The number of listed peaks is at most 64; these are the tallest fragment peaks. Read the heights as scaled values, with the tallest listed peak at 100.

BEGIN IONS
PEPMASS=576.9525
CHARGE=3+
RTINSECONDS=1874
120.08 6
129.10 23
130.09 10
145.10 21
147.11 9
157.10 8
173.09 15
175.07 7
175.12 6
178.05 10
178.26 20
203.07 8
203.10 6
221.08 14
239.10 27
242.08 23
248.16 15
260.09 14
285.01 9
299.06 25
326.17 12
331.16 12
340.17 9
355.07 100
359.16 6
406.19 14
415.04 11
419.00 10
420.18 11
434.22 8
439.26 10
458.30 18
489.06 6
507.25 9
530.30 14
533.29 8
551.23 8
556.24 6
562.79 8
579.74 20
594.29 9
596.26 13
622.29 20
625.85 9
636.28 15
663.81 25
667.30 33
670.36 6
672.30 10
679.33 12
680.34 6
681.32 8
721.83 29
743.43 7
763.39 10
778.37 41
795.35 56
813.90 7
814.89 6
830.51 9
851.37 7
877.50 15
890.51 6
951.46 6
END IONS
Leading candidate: AANREHC[Carbamidomethyl]FDGIPITK
How sure: 99%
Mods: carbamidomethylation on C7 | Molecular formula: C74H117N23O23S | Theoretical neutral mass: 1727.8413 Da | Mass error: -3.3 ppm | Bond coverage: 9 of 14 | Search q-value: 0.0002 | Protein: Coronin-2B (Coro2b, Q8BH44) | Location: 24-38 | Organism: Mus musculus | Measured neutral mass: 1727.836 Da
Assignments: y(1) +K = 147.11 | y(2) +T = 248.16 | y(4) +PI = 458.30 | y(7) +DGI = 743.43 | y(8) +F = 890.51 | y(10)(2+) +HC[Carbamidomethyl] = 594.29 | b(6) = 679.33 | b(6)(2+) = 340.17 | b(7)(2+) +C[Carbamidomethyl] = 420.18 | b(9)(2+) +FD = 551.23 | b(10)(2+) +G = 579.74 | b(11)(2+) +I = 636.28 | y(1)-18 = 129.10 | y(1)-17 = 130.09 | b(6)-18(2+) = 331.16 | immonium F = 120.08

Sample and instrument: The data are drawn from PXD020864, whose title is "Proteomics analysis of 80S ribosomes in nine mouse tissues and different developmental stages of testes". This one is from Mus musculus. Sample details: material: brain; time: adult; extract: 80S ribosome (monosome) proteins. Protein digestion was performed with trypsin. Fragmentation by HCD; spectra measured on Orbitrap Fusion Lumos.